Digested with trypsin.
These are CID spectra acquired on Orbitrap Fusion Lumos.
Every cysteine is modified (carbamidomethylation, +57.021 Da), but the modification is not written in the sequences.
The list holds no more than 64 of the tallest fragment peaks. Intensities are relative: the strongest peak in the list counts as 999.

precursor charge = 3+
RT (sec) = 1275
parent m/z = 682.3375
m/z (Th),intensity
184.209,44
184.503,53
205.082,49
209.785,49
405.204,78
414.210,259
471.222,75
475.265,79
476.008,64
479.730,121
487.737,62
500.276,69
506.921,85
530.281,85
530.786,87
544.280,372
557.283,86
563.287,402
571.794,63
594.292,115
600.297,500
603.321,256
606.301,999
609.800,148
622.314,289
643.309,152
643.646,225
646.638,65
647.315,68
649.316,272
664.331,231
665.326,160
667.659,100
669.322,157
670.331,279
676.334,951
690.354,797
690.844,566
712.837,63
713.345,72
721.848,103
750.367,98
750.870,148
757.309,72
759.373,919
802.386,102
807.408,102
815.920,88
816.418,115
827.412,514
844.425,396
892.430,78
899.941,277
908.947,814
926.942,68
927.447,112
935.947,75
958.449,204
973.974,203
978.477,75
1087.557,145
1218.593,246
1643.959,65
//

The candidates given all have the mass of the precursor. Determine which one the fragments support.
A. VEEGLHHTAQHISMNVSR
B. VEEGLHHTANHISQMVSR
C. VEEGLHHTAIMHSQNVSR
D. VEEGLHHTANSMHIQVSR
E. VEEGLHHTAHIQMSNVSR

Answer: C

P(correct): 99%
Ion assignments: 405.204 is y7-H2O(2+), 414.210 is y7(2+), 475.265 is y4, 479.730 is y8(2+), 487.737 is b9(2+), 544.280 is b10(2+), 563.287 is y15(3+), 571.794 is y10(2+), 603.321 is y5, 606.301 is y16(3+), 609.800 is b11(2+), 622.314 is y11(2+), 647.315 is b6-H2O, 649.316 is y17(3+), 665.326 is b6, 669.322 is b12-H2O(2+), 676.334 is parent-H2O(3+), 690.354 is y6, 690.844 is y12(2+), 712.837 is b13-H2O(2+), 713.345 is b13-H2O(2+) isotope, 721.848 is b13(2+), 750.367 is y13-H2O(2+), 750.870 is y13-H2O(2+) isotope, 759.373 is y13(2+), 802.386 is b7, 807.408 is y14-NH3(2+), 815.920 is y14(2+), 816.418 is y14(2+) isotope, 827.412 is y7, 844.425 is y15(2+), 892.430 is b16(2+), 899.941 is y16-H2O(2+), 908.947 is y16(2+), 926.942 is b17-H2O(2+), 927.447 is b17-H2O(2+) isotope, 935.947 is b17(2+), 958.449 is y8, 1087.557 is b10, 1218.593 is b11